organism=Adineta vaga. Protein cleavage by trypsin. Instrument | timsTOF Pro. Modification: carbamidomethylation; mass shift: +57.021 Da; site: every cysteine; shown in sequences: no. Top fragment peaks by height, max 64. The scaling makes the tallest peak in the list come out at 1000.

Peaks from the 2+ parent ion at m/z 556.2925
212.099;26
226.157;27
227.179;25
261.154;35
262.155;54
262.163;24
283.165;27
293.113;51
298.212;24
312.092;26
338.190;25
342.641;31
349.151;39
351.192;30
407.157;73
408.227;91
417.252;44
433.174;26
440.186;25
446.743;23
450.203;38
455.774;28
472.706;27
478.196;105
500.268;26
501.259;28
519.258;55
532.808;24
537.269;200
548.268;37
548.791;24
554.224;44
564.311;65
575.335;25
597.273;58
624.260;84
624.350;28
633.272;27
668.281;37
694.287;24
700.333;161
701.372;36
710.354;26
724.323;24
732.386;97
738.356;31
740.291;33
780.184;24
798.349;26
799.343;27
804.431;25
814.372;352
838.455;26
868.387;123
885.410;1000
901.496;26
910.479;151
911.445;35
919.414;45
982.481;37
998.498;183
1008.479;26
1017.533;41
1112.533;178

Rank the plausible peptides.
#1 LIANYEFNK (99%)

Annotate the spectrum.
b2 (227.179), y2 (261.154), int. YE (293.113), b3 (298.212), int. ANY (349.151), int. NYE (407.157), y3 (408.227), int. YEF (440.186), int. ANYE (478.196), y4-H2O (519.258), y4 (537.269), int. NYEF (554.224), y5 (700.333), y6 (814.372), y7-NH3 (868.387), y7 (885.410), y8 (998.498)

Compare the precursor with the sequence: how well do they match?
Using the theoretical m/z of 556.2928, one obtains an error of -0.5 ppm.

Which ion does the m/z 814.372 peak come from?
That's y6 at m/z 814.372, in other words the last 6 residues (NYEFNK), charge 1+.

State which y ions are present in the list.
y2, y3, y4, y5, y6, y7 and y8.